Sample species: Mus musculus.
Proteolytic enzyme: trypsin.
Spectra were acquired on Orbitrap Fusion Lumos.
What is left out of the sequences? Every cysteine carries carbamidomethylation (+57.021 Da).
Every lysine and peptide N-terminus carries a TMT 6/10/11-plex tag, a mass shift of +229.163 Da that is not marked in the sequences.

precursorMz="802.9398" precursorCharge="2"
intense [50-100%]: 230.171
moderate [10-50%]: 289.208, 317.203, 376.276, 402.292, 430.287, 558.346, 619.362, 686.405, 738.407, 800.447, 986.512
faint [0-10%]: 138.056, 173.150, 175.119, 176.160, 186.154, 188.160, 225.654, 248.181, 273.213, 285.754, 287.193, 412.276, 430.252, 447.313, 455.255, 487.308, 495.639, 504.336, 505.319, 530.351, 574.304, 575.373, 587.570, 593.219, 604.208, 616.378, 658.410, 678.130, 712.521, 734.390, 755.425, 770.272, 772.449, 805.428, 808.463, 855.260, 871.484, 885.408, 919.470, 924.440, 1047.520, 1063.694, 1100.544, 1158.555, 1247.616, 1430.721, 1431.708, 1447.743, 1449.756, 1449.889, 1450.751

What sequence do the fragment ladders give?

Precursor neutral mass is 1603.865 Da (m/z 802.9398, charge state 2+).

y series, read from the C-terminus, starting from water plus a proton (19.018):
y1 376.276: +357.258 = K(+229.16)
y2 505.319: +129.043 = E
y3 619.362: +114.043 = N
y4 734.390: +115.028 = D
y5 805.428: +71.038 = A
y6 919.470: +114.042 = N
y7 1047.520: +128.050 = Q
From the final y ion to the full peptide (MH+): 557.35 = an unassigned stretch

With a proton (1.007) as the starting point, the b ladder from the N-terminus reads:
b1 317.203: +316.196 = S with the terminal +229.16
b2 430.287: +113.084 = L/I
b3 558.346: +128.059 = Q
b4 686.405: +128.059 = Q
b5 800.447: +114.042 = N
b6 871.484: +71.037 = A
b7 986.512: +115.028 = D
What is left from the last b ion to MH+ less water: 600.35 = an unassigned stretch

Assigned peptide SLQQNADNEK, theoretical mass 1603.857 Da. The ladders do not distinguish L from I.

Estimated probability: 0.99
Annotated peaks: y1 = 376.276; y2 = 505.319; y3 = 619.362; y4 = 734.390; y5 = 805.428; y6 = 919.470; y7 = 1047.520; b1 = 317.203; b2 = 430.287; b3 = 558.346; b4 = 686.405; b5 = 800.447; b6 = 871.484; b7 = 986.512; y2-18 = 487.308; y8-17 = 1158.555; b2-18 = 412.276; a1 = 289.208; a2 = 402.292; a3 = 530.351; a4 = 658.410; a5 = 772.449; tag ion = 230.171